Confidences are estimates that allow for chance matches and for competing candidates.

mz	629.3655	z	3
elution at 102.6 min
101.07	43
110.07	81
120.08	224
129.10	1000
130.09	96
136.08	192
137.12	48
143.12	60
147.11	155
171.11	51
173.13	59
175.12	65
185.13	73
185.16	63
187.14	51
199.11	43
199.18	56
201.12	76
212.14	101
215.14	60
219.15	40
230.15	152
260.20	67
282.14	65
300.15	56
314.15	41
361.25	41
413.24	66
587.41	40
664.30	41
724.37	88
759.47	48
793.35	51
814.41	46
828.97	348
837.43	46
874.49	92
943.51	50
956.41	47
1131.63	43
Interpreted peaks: 147.11 -> y1 +K | 260.20 -> y2 +L | 361.25 -> y3 +T | 587.41 -> y5 +IL | 759.47 -> y7 +GD | 874.49 -> y8 +N(deam) | 1131.63 -> y10 +EK | 828.97 -> y15^2 | 230.15 -> b2 +TK | 129.10 -> y1-H2O | 130.09 -> y1-NH3 | 212.14 -> b2-H2O | 282.14 -> int. PTT-H2O | 300.15 -> int. PTT | 413.24 -> int. PTTI
Possible identities: {"TKPTTIIEKN(deam)GDILTLK": "99%"}
Mods: deamidation on N10
Formula: C84H148N20O28
Calculated monoisotopic mass: 1885.0772 Da
Precursor error: -1.3 ppm
Bonds covered: 8 of 16
Protein: Fatty acid-binding protein, heart (FABP3, P05413)
Protein positions: 37-53
Observed mass: 1885.075 Da

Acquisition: Sample: Homo sapiens. The fragmentation method was HCD.